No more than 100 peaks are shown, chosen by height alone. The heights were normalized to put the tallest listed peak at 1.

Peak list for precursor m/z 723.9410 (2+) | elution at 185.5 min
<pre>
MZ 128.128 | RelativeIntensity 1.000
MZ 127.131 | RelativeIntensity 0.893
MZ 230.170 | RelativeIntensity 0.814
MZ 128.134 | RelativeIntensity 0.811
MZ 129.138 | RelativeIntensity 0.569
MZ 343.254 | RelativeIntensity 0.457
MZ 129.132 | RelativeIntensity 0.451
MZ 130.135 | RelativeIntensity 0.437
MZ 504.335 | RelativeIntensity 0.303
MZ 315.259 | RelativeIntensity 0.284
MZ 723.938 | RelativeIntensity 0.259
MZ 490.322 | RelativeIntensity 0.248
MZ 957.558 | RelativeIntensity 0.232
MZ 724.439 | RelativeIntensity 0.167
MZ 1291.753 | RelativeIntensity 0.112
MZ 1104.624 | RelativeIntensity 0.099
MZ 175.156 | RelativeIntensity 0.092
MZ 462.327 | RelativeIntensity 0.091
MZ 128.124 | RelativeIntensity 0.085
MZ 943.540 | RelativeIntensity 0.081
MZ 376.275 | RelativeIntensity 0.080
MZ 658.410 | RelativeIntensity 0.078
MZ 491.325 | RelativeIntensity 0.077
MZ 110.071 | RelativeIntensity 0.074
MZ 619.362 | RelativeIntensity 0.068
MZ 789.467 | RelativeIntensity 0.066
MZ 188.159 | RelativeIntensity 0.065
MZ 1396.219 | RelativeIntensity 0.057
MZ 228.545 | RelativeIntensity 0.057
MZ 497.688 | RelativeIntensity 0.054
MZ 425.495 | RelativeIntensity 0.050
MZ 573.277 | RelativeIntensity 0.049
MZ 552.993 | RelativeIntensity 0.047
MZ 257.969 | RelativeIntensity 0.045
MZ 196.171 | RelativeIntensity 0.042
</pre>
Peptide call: [TMT6plex]-LFPAGLDQK[TMT6plex]
Match confidence: 99%
Runners-up: none close
Precursor error: +1.8 ppm; Share of listed intensity explained: 91%; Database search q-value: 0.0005; Species: Oryctolagus cuniculus; Measured neutral mass: 1445.867 Da; Order not shown by the fragments: P3-A4, G5-L6
Ion assignments: 376.275 = y_1, 504.335 = y_2, 619.362 = y_3, 789.467 = y_5, 957.558 = y_7, 1104.624 = y_8, 343.254 = b_1, 490.322 = b_2, 658.410 = b_4, 943.540 = b_7, 315.259 = a_1, 462.327 = a_2, 723.938 = p^2, 230.170 = cleaved tag, 127.131 = reporter, 128.124 = reporter, 128.128 = reporter, 128.134 = reporter, 129.132 = reporter, 129.138 = reporter, 130.135 = reporter, 491.325 = b_2 iso1, 724.439 = p^2 iso1

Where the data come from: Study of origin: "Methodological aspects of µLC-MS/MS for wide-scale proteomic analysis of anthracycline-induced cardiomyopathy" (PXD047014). Species sampled: Oryctolagus cuniculus. Cleavage enzyme: trypsin. How were the spectra acquired? On Q Exactive, using HCD.